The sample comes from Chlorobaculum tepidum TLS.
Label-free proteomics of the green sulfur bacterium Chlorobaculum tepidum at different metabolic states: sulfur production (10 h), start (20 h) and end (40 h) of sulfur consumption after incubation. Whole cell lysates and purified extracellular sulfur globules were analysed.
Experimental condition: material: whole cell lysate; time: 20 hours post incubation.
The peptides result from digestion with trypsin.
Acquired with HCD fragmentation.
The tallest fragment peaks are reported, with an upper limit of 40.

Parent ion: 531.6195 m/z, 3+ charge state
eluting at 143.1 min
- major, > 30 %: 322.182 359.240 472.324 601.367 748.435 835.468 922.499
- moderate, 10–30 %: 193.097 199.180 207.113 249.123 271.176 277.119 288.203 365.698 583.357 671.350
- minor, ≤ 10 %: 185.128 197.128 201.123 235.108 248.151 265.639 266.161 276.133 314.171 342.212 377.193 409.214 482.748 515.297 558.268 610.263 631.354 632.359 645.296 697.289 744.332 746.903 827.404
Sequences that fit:
- HKEYLSSFELALR (secure)
Mods: none; Elemental formula: C73H113N19O21; Theoretical neutral mass: 1591.8358 Da; Precursor error: +0.5 ppm; Matched intensity: 72%; Bonds covered: 9 of 12; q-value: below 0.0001; From protein: Probable pyruvoyl-dependent arginine decarboxylase (pdaD, Q8KEX0); Observed mass: 1591.837 Da; Residues the ladder does not order: H1-K2, E3-Y4, L12-R13
Labelled peaks: {"288.203": "y2 +LR", "359.240": "y3 +A", "472.324": "y4 +L", "601.367": "y5 +E", "748.435": "y6 +F", "835.468": "y7 +S", "922.499": "y8 +S", "266.161": "b2 +HK", "558.268": "b4 +EY", "671.350": "b5 +L", "271.176": "y2-NH3", "342.212": "y3-NH3", "583.357": "y5-H2O", "248.151": "b2-H2O", "377.193": "b3-H2O", "827.404": "b7-H2O", "185.128": "internal LA", "201.123": "internal LS", "207.113": "internal SF-CO", "235.108": "internal SF", "249.123": "internal FE-CO", "277.119": "internal FE", "314.171": "internal ELA"}